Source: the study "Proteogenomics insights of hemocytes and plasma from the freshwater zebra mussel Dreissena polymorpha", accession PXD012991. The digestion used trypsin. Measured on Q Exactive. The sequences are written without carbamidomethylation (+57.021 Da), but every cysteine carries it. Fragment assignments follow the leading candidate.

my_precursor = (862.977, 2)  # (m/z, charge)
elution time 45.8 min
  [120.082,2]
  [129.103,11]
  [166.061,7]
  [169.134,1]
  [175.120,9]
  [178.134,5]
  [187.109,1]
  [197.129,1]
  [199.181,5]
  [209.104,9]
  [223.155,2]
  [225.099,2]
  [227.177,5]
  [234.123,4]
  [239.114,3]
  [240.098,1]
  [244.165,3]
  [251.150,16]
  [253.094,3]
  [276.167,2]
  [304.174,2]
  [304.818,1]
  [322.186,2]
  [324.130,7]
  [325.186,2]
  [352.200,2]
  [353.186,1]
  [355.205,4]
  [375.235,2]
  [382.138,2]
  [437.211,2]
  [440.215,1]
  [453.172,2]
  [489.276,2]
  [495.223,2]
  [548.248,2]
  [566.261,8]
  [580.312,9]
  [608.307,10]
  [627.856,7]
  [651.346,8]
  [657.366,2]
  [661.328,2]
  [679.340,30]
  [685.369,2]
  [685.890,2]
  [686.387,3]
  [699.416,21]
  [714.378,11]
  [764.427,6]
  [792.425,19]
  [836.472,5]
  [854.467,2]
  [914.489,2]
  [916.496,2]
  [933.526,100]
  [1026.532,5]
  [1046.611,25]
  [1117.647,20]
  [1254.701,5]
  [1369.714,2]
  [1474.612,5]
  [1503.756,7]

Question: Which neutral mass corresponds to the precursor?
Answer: The neutral mass is 1723.939 Da, from (m/z − 1.00728) × 2.

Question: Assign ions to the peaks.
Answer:
175.120  y1
276.167  y2
375.235  y3
489.276  y4
699.416  y6
836.472  y7
933.526  y8
1046.611  y9
1117.647  y10
1254.701  y11
627.856  y11^2
685.369  y12^2
227.177  b2
608.307  b5
679.340  b6
792.425  b7
1026.532  b9
916.496  y8-NH3
661.328  b6-H2O
199.181  a2
580.312  a5
651.346  a6
764.427  a7
854.467  precursor-NH3^2
209.104  HA internal
225.099  DH-CO internal
253.094  DH internal
322.186  HAL internal
324.130  DHA internal
325.186  PIN internal
382.138  EDH internal
437.211  DHAL internal
453.172  EDHA internal
495.223  LEDH internal

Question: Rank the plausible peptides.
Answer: {"LLEDHALPHPINVTR": 0.99}

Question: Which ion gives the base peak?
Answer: The ion at m/z 933.526 is y8, corresponding to the last 8 residues (PHPINVTR), charge 1+.